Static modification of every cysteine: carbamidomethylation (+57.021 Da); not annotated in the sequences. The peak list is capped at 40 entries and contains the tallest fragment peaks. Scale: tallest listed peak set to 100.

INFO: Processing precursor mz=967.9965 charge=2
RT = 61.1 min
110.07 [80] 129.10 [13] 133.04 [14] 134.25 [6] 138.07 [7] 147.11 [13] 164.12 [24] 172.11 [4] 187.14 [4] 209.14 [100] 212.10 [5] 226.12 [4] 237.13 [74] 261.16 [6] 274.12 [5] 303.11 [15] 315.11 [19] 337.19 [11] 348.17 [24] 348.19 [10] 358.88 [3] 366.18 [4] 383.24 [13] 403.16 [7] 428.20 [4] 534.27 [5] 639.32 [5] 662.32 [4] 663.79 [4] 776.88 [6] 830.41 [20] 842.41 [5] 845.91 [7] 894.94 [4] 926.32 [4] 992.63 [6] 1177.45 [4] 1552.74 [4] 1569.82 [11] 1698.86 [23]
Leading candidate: HVETNSCDVQRLLHVK
Assignment confidence: probable, 90%
Molecular formula: C81H135N27O26S
Precursor mass error: -0.4 ppm
Share of listed intensity explained: 68%
Bond coverage: 6 of 15
Organism: Mus musculus
Measured neutral mass: 1933.978 Da
Order taken from the database: H1-V2, T4-D8, V9-R11, H14-V15
Labelled peaks: y1 at 147.11 | y3 at 383.24 | y8 at 992.63 | y13 at 1569.82 | y14 at 1698.86 | b2 at 237.13 | b3 at 366.18 | b11^2+ at 663.79 | b13 at 1552.74 | b13^2+ at 776.88 | b15^2+ at 894.94 | y1-H2O at 129.10 | b3-H2O at 348.17 | b8-NH3 at 926.32 | a2 at 209.14 | Imm-H at 110.07 | Imm-C(cam) at 133.04

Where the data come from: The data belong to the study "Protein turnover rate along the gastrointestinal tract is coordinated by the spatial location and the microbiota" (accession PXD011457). Taxon: Mus musculus. Experimental condition: fraction: SAX fraction pH 11. The protease here was trypsin. Method used for fragmentation: HCD.